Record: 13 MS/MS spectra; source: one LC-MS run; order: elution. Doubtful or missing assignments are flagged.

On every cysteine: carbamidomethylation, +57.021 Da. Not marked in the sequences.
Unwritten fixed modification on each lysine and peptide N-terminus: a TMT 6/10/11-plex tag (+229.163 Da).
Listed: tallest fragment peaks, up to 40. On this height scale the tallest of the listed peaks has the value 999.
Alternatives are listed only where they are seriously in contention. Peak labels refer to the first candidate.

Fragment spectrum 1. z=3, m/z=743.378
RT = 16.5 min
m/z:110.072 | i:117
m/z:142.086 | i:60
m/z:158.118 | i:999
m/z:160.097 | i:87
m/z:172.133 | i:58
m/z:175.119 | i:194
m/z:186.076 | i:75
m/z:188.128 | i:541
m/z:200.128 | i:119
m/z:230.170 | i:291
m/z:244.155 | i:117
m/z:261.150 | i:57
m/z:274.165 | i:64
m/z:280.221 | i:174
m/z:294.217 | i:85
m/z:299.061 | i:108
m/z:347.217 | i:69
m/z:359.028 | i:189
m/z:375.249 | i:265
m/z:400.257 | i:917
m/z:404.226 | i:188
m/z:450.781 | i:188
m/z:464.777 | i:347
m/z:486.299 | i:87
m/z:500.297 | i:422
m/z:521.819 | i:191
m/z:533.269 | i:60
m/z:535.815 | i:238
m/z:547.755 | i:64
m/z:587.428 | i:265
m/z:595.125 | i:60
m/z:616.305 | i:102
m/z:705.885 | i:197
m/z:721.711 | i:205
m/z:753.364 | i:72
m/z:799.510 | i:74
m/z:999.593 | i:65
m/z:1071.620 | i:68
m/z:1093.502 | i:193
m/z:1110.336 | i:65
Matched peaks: 175.119 y1 | 404.226 y4 | 533.269 y5 | 587.428 b1 | 294.217 b1^2 | 799.510 b3 | 400.257 b3^2 | 464.777 b4^2 | 999.593 b5 | 500.297 b5^2 | 535.815 b6^2 | 705.885 b9^2 | 616.305 y6-64 | 753.364 y7-64 | 1093.502 y10-64 | 721.711 parent-64^3 | 110.072 imm. H | 230.170 tag ion
Possible sequences:
1. KPDEAAPENHM[Oxidation]EGTAR selected as M+1	highly likely
2. KPDEAAPENH[Oxidation]MEGTAR selected as M+1	less likely
Too few site-determining ions to place the modification firmly.
Cleavages seen: 9 of 15; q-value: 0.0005; Source protein: Zinc fingers and homeoboxes protein 2 (Zhx2, Q8C0C0)

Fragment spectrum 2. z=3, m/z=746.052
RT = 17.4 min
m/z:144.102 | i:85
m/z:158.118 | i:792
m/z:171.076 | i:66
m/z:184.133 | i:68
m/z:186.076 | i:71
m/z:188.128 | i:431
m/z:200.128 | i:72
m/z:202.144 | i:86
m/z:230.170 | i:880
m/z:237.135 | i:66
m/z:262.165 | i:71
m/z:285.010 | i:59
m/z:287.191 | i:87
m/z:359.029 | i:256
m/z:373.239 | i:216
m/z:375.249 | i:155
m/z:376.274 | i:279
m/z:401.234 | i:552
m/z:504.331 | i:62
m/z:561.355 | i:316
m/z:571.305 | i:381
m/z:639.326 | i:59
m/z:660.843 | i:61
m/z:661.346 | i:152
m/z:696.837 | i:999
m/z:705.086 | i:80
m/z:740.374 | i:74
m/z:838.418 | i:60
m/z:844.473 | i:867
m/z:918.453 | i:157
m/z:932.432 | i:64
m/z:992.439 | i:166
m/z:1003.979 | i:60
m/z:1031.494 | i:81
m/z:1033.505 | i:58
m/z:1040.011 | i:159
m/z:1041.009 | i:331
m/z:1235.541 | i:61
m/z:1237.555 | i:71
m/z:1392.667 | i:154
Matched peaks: 376.274 y1 | 504.331 y2 | 561.355 y3 | 844.473 y6 | 918.453 y16^2 | 287.191 b1 | 401.234 b2 | 571.305 b4 | 838.418 b7 | 639.326 b11^2 | 1392.667 b12 | 696.837 b12^2 | 373.239 a2 | 740.374 parent-17^3 | 171.076 int P[Oxidation]G | 230.170 tag ion
Possible sequences:
1. GNP[Oxidation]GPP[Oxidation]GPRGEDGPEGQK	more likely than not

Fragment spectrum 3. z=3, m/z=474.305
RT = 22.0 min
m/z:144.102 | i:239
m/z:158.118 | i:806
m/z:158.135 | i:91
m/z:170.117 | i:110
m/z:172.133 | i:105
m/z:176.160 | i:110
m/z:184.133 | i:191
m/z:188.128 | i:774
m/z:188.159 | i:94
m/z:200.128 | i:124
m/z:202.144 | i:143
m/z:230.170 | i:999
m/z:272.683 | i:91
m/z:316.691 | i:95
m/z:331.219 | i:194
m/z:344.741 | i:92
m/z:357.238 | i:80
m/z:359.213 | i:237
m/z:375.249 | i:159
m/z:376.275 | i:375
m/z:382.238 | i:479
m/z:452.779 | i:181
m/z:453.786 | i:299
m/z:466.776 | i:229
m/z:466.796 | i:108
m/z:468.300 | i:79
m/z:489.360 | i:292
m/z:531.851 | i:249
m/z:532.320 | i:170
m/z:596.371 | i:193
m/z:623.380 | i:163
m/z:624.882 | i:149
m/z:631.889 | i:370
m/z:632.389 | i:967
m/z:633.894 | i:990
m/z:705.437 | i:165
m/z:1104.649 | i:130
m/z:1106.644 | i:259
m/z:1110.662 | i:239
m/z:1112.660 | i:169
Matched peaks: nothing assigned
Possible sequences: unassigned

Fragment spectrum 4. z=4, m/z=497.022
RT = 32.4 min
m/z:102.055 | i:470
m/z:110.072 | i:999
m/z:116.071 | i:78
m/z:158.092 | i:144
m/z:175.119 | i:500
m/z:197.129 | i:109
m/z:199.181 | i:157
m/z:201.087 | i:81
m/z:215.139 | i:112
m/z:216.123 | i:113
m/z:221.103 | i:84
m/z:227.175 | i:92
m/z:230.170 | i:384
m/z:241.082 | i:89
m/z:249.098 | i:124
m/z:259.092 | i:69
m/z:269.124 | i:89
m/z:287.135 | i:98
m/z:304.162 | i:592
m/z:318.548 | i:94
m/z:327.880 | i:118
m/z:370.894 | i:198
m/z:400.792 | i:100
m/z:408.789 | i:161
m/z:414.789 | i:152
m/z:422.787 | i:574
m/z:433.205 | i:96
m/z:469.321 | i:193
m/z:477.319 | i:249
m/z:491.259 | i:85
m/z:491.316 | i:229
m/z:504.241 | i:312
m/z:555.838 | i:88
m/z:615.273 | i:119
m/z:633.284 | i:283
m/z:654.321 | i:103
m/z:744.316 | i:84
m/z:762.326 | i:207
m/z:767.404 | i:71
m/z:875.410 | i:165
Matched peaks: 175.119 y1 | 304.162 y2 | 433.205 y3 | 504.241 y4 | 633.284 y5 | 762.326 y6 | 875.410 y7 | 414.789 b3^2 | 491.316 b4^2 | 327.880 b4^3 | 555.838 b5^2 | 370.894 b5^3 | 158.092 y1-17 | 287.135 y2-17 | 615.273 y5-18 | 744.316 y6-18 | 201.087 int EA | 241.082 int EE-18 | 259.092 int EE | 102.055 imm. E | 110.072 imm. H | 230.170 tag ion
Possible sequences:
1. KIQH[Oxidation]ELEEAEER	less likely
2. KLQH[Oxidation]ELEEAEER	less likely
These differ only by I and L, which have the same mass.

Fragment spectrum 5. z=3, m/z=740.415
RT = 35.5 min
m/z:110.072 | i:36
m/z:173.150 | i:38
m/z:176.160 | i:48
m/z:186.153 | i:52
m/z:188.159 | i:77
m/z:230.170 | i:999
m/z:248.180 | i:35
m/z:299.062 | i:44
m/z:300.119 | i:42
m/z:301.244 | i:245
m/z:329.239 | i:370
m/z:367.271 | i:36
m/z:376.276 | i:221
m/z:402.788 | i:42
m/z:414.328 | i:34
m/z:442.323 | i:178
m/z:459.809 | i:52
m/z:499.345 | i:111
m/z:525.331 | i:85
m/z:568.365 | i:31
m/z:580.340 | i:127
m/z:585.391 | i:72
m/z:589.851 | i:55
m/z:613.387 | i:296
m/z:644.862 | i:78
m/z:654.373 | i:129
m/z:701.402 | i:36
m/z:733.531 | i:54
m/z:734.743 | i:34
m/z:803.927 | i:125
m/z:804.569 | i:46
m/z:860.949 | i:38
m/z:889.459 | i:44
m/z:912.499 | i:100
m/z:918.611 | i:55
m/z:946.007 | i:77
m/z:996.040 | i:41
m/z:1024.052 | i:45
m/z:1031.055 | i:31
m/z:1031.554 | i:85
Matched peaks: 376.276 y1 | 733.531 y2 | 367.271 y2^2 | 804.569 y3 | 402.788 y3^2 | 918.611 y4 | 459.809 y4^2 | 525.331 y5^2 | 589.851 y6^2 | 654.373 y7^2 | 803.927 y10^2 | 860.949 y11^2 | 889.459 y12^2 | 946.007 y13^2 | 329.239 b1 | 442.323 b2 | 499.345 b3 | 613.387 b4 | 912.499 b7 | 301.244 a1 | 414.328 a2 | 585.391 a4 | 734.743 parent-17^3 | 300.119 int PSN[Deamidated] | 230.170 tag ion
Possible sequences:
1. VLGNPSN[Deamidated]EEMNAKK	almost certain
Cleavages seen: 11 of 13; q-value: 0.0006; Source protein: Myosin light chain 1/3, skeletal muscle isoform (Myl1, P05977)

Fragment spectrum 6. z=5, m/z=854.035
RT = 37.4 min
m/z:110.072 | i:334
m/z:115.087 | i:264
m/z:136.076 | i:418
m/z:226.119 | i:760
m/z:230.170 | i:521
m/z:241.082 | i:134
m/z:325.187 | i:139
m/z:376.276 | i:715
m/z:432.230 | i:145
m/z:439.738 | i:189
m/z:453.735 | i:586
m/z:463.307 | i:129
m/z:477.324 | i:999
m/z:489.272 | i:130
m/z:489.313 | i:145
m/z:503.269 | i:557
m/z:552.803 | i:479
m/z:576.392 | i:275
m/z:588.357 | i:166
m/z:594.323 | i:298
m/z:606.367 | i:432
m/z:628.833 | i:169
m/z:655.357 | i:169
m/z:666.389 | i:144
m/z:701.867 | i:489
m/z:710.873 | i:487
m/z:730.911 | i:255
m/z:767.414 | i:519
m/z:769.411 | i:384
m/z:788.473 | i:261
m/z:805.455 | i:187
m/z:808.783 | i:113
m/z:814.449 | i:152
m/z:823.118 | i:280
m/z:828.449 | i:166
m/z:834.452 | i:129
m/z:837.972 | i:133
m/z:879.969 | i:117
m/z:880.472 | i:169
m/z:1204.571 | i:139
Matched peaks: 376.276 y1 | 477.324 y2 | 606.367 y3 | 1204.571 y20^2 | 432.230 b2 | 769.411 b5 | 453.735 b6^2 | 503.269 b7^2 | 552.803 b8^2 | 710.873 b11^2 | 767.414 b12^2 | 879.969 b14^2 | 588.357 y3-18 | 594.323 b9-18^2 | 701.867 b11-18^2 | 226.119 int PQ | 325.187 int PQV | 110.072 imm. H | 136.076 imm. Y | 230.170 tag ion | 880.472 b14^2 isotope
Possible sequences:
1. SDVTHHVVTSQLPQVPSGAGSRPVGEQEEEEYETK selected as M+1	highly likely
Cleavages seen: 12 of 34; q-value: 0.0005; Source protein: E3 ubiquitin-protein ligase HECTD1 (Hectd1, Q69ZR2)

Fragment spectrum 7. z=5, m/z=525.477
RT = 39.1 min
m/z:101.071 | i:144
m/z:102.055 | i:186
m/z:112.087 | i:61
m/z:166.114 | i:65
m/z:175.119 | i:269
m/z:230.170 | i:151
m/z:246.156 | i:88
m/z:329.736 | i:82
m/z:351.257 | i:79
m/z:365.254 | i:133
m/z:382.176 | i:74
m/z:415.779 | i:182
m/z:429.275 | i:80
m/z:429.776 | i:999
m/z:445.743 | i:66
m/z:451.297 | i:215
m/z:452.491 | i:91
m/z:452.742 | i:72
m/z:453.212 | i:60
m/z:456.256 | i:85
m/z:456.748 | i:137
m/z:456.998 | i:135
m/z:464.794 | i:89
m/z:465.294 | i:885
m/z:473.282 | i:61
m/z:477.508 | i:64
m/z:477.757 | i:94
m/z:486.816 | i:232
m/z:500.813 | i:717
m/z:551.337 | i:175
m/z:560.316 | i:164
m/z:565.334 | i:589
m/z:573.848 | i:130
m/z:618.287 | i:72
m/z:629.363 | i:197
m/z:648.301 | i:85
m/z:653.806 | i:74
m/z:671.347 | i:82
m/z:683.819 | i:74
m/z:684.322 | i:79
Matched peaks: 175.119 y1 | 246.156 y2 | 473.282 y4 | 560.316 y5 | 648.301 y12^2 | 683.819 y13^2 | 329.736 b2^2 | 365.254 b3^2 | 429.776 b4^2 | 465.294 b5^2 | 500.813 b6^2 | 565.334 b7^2 | 629.363 b8^2 | 456.256 y4-17 | 101.071 imm. Q | 102.055 imm. E | 112.087 imm. R-17 | 230.170 tag ion | 684.322 y13^2 isotope
Possible sequences:
1. AKAEAAEQAALAANQESNIAR and a calcium ion in place of two protons (+37.947 Da), position not fixed by the fragments	highly likely
Source protein: Junctophilin-2 (Jph2, Q9ET78)

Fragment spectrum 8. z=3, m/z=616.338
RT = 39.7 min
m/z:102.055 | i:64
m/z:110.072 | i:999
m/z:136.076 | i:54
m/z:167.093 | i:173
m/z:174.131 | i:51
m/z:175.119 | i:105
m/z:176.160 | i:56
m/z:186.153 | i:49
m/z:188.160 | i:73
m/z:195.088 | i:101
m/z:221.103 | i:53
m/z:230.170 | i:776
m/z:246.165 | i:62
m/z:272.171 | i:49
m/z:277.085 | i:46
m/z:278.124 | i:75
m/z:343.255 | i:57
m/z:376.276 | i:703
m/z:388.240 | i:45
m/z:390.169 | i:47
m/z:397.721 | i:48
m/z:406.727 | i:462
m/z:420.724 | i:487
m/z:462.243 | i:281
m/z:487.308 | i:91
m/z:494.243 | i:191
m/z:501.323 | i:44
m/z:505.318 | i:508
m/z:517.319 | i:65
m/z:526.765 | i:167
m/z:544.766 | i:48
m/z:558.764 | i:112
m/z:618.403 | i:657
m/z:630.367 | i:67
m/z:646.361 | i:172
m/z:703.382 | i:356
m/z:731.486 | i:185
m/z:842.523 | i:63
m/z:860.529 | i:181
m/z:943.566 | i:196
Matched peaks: nothing assigned
Possible sequences: none found

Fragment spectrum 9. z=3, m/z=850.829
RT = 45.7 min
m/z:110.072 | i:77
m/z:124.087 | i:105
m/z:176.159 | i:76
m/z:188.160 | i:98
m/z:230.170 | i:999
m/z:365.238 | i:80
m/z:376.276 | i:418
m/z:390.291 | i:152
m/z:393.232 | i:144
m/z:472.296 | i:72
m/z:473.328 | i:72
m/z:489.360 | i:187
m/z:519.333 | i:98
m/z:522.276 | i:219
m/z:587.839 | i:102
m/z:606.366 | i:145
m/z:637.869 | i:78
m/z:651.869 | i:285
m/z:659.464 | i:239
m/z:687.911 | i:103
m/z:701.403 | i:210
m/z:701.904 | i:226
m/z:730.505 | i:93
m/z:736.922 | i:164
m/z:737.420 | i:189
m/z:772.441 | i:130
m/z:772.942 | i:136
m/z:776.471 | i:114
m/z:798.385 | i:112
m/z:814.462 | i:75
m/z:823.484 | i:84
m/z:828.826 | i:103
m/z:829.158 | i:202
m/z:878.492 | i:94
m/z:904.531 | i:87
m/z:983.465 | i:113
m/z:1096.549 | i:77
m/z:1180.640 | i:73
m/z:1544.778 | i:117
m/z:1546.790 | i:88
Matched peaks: 376.276 y1 | 489.360 y2 | 659.464 y4 | 730.505 y5 | 472.296 b2 | 587.839 b6^2 | 651.869 b7^2 | 701.403 b8^2 | 736.922 b9^2 | 772.441 b10^2 | 828.826 parent-64^3 | 230.170 tag ion | 701.904 b8^2 isotope | 737.420 b9^2 isotope | 772.942 b10^2 isotope | 829.158 parent-64^3 isotope
Possible sequences:
1. LEESKEQVAAM[Oxidation]QAGLLK selected as M+2	almost certain
Cleavages seen: 10 of 16; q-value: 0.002; Source protein: E3 ubiquitin-protein ligase HECTD3 (Hectd3, Q3U487)

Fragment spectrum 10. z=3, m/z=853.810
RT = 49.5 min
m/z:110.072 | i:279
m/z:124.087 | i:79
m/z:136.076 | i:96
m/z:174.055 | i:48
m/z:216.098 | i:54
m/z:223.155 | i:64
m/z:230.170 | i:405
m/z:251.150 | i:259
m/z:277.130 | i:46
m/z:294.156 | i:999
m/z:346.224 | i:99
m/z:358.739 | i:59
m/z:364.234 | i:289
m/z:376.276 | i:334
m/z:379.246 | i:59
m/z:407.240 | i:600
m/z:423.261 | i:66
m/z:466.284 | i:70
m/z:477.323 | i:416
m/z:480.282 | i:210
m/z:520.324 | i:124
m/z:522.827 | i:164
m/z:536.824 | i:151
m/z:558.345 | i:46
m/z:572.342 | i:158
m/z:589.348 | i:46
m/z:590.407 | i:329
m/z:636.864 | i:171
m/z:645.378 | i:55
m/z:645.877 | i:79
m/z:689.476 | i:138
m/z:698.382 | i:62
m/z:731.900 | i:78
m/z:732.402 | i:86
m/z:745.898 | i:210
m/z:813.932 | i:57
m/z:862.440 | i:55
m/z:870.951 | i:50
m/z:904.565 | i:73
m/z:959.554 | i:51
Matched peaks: 358.739 b2^2 | 423.261 b3^2 | 959.554 b4 | 480.282 b4^2 | 536.824 b5^2 | 572.342 b6^2 | 230.170 tag ion
Possible sequences:
1. EKENIADQLRQLQCQAR selected as M+1	less likely
2. KADEGLASLSEDGRSPISIR	less likely
Different peptides fit this precursor.

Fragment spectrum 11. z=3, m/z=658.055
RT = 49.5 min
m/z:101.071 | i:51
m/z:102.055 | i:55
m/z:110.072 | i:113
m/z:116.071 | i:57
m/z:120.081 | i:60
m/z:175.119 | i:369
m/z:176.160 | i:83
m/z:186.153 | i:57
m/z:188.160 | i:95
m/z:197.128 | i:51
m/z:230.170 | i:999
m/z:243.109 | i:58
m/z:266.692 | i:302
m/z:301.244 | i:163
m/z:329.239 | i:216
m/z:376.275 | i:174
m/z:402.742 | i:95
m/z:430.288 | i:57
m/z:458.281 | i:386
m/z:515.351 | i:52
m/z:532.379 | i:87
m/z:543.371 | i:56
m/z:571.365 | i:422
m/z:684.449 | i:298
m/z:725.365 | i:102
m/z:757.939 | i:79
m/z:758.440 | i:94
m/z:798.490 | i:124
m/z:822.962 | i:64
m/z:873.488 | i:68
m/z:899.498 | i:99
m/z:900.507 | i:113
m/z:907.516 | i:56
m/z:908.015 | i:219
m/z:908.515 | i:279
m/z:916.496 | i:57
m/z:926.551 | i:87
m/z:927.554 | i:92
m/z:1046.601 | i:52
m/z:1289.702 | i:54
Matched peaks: 175.119 y1 | 532.379 y2 | 266.692 y2^2 | 402.742 y4^2 | 1046.601 y6 | 757.939 y10^2 | 329.239 b1 | 458.281 b2 | 571.365 b3 | 684.449 b4 | 798.490 b5 | 926.551 b6 | 515.351 y2-17 | 916.496 y5-17 | 301.244 a1 | 430.288 a2 | 543.371 a3 | 243.109 int NQ | 101.071 imm. Q | 102.055 imm. E | 230.170 tag ion | 758.440 y10^2 isotope | 927.554 b6 isotope
Possible sequences:
1. VELLNQLEE[Methyl]EKR	about even
2. VELLNQLEEE[Methyl]KR	about even
3. VELLNQLE[Methyl]EEKR	less likely
Too few site-determining ions to place the modification firmly.
Source protein: CAP-Gly domain-containing linker protein 1 (Clip1, Q922J3)

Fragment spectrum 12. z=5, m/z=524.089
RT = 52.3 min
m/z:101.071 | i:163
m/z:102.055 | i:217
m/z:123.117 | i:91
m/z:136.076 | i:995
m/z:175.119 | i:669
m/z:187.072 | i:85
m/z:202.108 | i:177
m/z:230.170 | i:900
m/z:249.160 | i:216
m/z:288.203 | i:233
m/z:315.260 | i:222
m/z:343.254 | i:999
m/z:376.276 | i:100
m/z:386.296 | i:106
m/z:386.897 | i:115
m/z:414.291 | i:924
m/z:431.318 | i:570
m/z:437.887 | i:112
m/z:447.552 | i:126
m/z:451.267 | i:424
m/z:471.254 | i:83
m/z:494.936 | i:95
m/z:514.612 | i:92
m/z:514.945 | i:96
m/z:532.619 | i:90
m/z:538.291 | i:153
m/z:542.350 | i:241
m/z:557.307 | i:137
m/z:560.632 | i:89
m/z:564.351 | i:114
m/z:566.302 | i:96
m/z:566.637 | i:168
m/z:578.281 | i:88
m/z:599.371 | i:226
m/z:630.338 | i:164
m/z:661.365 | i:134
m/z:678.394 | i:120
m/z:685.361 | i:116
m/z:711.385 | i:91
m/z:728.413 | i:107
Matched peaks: 175.119 y1 | 288.203 y2 | 451.267 y3 | 564.351 y4 | 678.394 y5 | 514.612 y10^3 | 538.291 y11^3 | 630.338 y13^3 | 343.254 b1 | 414.291 b2 | 542.350 b3 | 599.371 b4 | 728.413 b5 | 661.365 y5-17 | 711.385 b5-17 | 315.260 a1 | 386.296 a2 | 187.072 int GE | 101.071 imm. Q | 102.055 imm. E | 136.076 imm. Y | 230.170 tag ion | 514.945 y10^3 isotope
Possible sequences:
1. LAQGEYIAPEKIENIYLR with a calcium ion in place of two protons (+37.947 Da) (unlocalised)	highly likely
Source protein: Long-chain-fatty-acid--CoA ligase 1 (Acsl1, P41216)

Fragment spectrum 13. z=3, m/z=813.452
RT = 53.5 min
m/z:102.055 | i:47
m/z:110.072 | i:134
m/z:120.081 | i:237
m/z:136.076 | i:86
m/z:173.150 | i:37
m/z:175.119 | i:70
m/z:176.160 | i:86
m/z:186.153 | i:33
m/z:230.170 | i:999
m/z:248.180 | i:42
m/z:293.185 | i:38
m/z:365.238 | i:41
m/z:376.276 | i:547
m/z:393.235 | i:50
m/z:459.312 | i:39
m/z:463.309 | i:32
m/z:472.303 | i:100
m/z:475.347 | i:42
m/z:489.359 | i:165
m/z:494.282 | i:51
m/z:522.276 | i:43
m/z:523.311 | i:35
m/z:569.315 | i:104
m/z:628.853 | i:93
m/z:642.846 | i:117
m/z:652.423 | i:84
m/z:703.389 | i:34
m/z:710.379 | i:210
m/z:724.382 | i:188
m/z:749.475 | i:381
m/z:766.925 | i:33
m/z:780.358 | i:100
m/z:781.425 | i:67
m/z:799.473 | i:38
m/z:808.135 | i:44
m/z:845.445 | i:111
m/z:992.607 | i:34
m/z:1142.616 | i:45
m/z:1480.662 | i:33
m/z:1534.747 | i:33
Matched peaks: nothing assigned
Possible sequences: not identified

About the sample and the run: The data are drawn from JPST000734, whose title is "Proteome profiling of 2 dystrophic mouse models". Organism(s): Mus musculus. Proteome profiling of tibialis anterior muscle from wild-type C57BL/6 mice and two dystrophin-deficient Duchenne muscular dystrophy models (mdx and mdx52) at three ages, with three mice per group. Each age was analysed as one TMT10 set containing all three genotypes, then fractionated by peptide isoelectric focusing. The sample was digested using trypsin. The instrument was Q Exactive, and the fragmentation method was HCD.